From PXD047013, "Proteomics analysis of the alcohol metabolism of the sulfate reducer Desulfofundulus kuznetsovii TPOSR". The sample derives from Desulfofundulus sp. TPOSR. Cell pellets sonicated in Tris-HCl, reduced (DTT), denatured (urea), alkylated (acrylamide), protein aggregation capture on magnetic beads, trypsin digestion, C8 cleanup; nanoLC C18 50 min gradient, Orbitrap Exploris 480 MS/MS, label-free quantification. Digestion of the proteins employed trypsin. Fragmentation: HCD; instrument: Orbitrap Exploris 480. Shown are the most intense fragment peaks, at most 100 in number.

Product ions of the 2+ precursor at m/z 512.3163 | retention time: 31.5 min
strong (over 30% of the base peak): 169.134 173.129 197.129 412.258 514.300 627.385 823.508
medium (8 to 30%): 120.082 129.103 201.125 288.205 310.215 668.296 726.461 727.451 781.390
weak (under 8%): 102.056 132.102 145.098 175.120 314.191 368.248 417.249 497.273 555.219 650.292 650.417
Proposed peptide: SLPVIPELR 0.65; or SLPVLPELR 0.35
Mass alone cannot separate the I and L versions.
Measured neutral mass: 1022.618 Da
What each peak is (best match):
mz,ion
102.056,immonium E
169.134,int PV-CO
173.129,a2
175.120,y1
197.129,int PV
201.125,b2
288.205,y2
310.215,int LPV
412.258,y7²⁺
417.249,y3
497.273,y4-NH3
514.300,y4
627.385,y5
726.461,y6
823.508,y7